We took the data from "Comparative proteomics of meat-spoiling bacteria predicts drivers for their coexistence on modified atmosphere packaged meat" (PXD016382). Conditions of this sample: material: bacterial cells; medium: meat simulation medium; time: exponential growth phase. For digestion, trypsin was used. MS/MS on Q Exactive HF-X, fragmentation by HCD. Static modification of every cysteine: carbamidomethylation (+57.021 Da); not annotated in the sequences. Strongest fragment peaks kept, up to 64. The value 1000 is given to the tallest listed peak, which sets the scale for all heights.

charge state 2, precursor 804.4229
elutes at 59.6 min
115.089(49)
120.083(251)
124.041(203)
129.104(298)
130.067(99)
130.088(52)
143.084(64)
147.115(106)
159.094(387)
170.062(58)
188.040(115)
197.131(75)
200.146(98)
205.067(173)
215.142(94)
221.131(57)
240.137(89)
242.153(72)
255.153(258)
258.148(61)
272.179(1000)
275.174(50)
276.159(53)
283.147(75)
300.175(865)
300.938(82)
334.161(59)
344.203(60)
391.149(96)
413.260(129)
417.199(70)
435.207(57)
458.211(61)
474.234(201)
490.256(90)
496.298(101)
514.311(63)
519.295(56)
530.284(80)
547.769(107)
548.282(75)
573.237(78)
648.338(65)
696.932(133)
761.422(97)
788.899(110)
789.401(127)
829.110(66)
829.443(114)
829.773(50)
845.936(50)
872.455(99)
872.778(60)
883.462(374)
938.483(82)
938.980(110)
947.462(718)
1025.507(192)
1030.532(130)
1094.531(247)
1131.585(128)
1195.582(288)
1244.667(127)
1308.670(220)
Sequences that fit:
- WLLTFPM[+15.9949]NVDVEK [99%]
Mods: oxidation on M7; Elemental formula: C75H114N16O21S; Calculated mass: 1606.8065 Da; Mass error: +15.4 ppm; Intensity explained: 65%; Bonds covered: 7 of 12; Order not fixed by the main ion series: W1-L2, P6-V9, D10-V11
Fragment annotation: 120.083 [imm F], 129.104 [y1-H2O], 130.088 [y1-NH3], 147.115 [y1], 159.094 [imm W], 197.131 [internal LT-H2O], 215.142 [internal LT], 258.148 [y2-H2O], 272.179 [a2], 276.159 [y2], 300.175 [b2], 413.260 [b3], 417.199 [y7-NH3 2+], 458.211 [internal PM[+15.9949]NV], 474.234 [y8 2+], 490.256 [y4], 496.298 [b4-H2O], 514.311 [b4], 547.769 [y9 2+], 883.462 [y8-CH4SO], 947.462 [y8], 1030.532 [y9-CH4SO], 1094.531 [y9], 1131.585 [y10-CH4SO], 1195.582 [y10], 1244.667 [y11-CH4SO], 1308.670 [y11]